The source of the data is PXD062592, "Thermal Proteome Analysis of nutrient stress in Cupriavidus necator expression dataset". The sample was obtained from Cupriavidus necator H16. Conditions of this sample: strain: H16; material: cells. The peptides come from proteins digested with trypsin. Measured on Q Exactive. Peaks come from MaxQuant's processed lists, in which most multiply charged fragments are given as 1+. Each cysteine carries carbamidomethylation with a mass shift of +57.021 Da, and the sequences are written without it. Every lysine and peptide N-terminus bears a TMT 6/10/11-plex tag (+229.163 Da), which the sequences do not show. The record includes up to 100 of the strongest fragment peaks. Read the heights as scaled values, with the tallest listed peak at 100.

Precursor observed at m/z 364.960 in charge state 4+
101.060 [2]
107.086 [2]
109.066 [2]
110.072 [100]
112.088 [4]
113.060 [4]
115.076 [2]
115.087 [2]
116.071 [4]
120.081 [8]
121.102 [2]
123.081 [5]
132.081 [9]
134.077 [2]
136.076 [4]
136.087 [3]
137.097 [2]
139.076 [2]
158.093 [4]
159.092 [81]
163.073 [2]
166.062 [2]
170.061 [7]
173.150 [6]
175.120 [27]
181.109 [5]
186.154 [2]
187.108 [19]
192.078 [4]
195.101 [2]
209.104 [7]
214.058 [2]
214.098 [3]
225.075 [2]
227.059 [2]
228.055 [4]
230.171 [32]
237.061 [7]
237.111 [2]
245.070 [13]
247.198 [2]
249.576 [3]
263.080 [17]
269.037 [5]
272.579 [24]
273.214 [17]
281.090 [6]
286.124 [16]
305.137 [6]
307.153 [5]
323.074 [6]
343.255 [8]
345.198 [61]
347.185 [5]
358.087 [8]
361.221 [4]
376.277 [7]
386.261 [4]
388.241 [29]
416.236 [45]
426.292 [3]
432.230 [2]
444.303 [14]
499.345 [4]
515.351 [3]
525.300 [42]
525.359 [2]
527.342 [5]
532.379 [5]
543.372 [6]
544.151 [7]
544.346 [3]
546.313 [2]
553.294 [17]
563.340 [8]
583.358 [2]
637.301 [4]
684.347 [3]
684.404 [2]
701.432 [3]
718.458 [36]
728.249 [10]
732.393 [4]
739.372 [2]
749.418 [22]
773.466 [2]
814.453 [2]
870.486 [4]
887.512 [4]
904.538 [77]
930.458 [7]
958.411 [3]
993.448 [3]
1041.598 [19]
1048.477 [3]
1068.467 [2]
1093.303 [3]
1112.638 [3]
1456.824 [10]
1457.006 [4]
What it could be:
1. DAHWWKR: 0.99
Calculated mass: 1455.8141 Da | Intensity explained: 60% | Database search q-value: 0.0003 | Residues the ladder does not order: none
Fragment assignments: H immonium (110.072), R-NH3 immonium (112.088), y1-NH3 (158.093), W immonium (159.092), y1 (175.120), internal AH-CO (181.109), internal AH (209.104), tag ion (230.171), b1 (345.198), a2 (388.241), b2 (416.236), y2-NH3 (515.351), a3 (525.300), y2 (532.379), internal WK (544.346), b3 (553.294), y3-NH3 (701.432), y3 (718.458), b4 (739.372), y4-NH3 (887.512), y4 (904.538), y5 (1041.598), y6 (1112.638), parent (1456.824)